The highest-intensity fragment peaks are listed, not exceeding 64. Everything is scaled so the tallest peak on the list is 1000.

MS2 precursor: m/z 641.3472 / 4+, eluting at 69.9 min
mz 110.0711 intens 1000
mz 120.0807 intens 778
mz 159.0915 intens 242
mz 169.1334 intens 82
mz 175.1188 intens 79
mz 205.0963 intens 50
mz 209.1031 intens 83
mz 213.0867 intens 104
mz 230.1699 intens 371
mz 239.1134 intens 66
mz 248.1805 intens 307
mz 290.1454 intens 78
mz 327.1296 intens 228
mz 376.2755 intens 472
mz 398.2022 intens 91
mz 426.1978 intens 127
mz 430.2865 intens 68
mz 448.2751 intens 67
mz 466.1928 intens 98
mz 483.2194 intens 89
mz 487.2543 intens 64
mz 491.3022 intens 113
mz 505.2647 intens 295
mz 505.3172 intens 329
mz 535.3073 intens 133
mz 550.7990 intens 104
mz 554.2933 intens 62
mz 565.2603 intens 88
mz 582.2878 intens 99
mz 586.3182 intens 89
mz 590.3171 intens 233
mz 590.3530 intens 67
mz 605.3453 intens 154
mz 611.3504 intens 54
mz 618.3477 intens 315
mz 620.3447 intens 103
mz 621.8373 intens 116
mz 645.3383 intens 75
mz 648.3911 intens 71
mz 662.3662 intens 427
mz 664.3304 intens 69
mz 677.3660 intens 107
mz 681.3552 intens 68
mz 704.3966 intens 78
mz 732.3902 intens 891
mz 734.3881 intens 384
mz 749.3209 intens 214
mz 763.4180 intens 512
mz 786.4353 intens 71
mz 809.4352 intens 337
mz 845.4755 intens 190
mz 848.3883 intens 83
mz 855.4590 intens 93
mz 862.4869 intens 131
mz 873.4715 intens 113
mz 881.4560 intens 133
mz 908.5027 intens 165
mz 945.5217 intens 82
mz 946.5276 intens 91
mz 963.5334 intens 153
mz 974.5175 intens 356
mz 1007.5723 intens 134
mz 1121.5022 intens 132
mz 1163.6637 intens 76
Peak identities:
- 120.08: immonium F
- 230.17: whole tag
- 327.13: internal-PDN
- 376.28: y1
- 426.20: internal-PDNV
- 483.22: internal-PDNVG
- 487.25: b3-H2O
- 491.30: y2
- 505.26: b3
- 582.29: internal-PDNVGV
- 590.35: a4
- 605.35: y3
- 618.35: b4
- 645.34: y4-NH3
- 662.37: y4
- 704.40: a5
- 732.39: b5
- 809.44: y5
- 845.48: b6
- 908.50: y6
- 946.53: a7
- 974.52: b7
- 1007.57: y7
- 1163.66: y9
Putative peptide: [+229.1629]-GMSLNLEPDNVGVVVFGNDK[+229.1629]
ID confidence: 0.99
Modifications: a TMT 6/10/11-plex tag on the N-terminus and a TMT 6/10/11-plex tag on K20
Elemental formula: C107[13C]8H186N26[15N]2O35S
Theoretical neutral mass: 2561.3565 Da
Precursor error: +1.2 ppm
Bond coverage: 13 of 19
From protein: ATP synthase F(1) complex subunit alpha, mitochondrial (Atp5f1a, Q03265)
Location: 104-123
Residues the ladder does not order: G1-S3, P8-V11, G12-V13

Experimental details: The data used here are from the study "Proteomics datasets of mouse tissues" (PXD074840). This one is from Mus musculus. Experimental condition: strain: C57BL/6N; sex: male and female mixed in TMT set. Proteolytic enzyme: trypsin. MS instrument: Orbitrap Exploris 240 | fragmentation: HCD.